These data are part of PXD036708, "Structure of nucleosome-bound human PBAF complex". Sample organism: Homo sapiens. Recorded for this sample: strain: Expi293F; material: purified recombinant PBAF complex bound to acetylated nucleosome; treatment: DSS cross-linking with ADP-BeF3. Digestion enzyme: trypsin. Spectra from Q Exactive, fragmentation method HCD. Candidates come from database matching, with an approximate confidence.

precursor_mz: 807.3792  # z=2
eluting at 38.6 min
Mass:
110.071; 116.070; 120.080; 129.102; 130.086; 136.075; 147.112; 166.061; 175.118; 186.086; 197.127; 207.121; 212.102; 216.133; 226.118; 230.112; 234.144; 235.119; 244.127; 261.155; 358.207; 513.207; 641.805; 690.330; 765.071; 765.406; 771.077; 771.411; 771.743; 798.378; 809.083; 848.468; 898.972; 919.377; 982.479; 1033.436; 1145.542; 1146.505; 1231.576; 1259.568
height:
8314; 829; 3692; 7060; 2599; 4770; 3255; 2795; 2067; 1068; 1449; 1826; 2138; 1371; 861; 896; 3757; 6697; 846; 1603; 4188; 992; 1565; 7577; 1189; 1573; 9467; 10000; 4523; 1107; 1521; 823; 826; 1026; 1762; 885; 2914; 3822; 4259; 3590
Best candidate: YAPHYDSTFANISK (strong)
Modified residues: none
Elemental formula: C74H104N18O23
Theoretical neutral mass: 1612.7522 Da
Share of listed intensity explained: 42%
Bond coverage: 6 of 13
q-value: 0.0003
From protein: Bromodomain-containing protein 7 (BRD7, Q9NPI1)
Location: 410-423
Taxon: Homo sapiens
Order not shown by the fragments: Y1-A2, D6-I12
Annotation: 110.071 [immonium H]; 120.080 [immonium F]; 129.102 [y1-H2O]; 130.086 [y1-NH3]; 136.075 [immonium Y]; 147.112 [y1]; 216.133 [y2-H2O]; 234.144 [y2]; 513.207 [internal PHYD]; 641.805 [y11²⁺]; 690.330 [y12²⁺]; 798.378 [precursor-H2O²⁺]; 982.479 [y9]; 1145.542 [y10]